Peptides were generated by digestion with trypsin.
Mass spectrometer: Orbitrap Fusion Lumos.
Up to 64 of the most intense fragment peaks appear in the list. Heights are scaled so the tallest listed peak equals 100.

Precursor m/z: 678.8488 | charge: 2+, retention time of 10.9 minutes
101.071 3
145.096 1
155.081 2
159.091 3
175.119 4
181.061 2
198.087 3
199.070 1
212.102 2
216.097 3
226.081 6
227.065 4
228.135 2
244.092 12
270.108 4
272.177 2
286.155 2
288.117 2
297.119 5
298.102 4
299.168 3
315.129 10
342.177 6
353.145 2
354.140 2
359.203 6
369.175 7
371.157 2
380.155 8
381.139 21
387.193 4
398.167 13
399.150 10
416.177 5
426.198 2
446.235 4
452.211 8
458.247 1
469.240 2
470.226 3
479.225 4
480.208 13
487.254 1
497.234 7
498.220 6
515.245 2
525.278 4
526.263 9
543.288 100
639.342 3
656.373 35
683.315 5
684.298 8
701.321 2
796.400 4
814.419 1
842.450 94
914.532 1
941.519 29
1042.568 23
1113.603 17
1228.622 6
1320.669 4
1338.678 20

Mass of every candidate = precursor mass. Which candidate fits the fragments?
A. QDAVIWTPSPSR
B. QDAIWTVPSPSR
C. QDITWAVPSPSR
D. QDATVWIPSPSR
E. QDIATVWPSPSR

D

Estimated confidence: 0.99
Fragment ions:
a1 101.071
imm. W 159.091
y1 175.119
a2 216.097
b2-H2O 226.081
b2-NH3 227.065
b2 244.092
internal DAT-H2O 270.108
internal VW 286.155
internal DAT 288.117
b3-H2O 297.119
b3-NH3 298.102
b3 315.129
y3-NH3 342.177
y3 359.203
internal PSPS 369.175
b4-H2O 398.167
b4-NH3 399.150
b4 416.177
y4 446.235
a5 487.254
b5-H2O 497.234
b5-NH3 498.220
b5 515.245
y5-H2O 525.278
y5-NH3 526.263
y5 543.288
y6-NH3 639.342
y6 656.373
b6-H2O 683.315
b6-NH3 684.298
b6 701.321
b7-H2O 796.400
y7 842.450
y8 941.519
y9 1042.568
y10 1113.603
y11 1228.622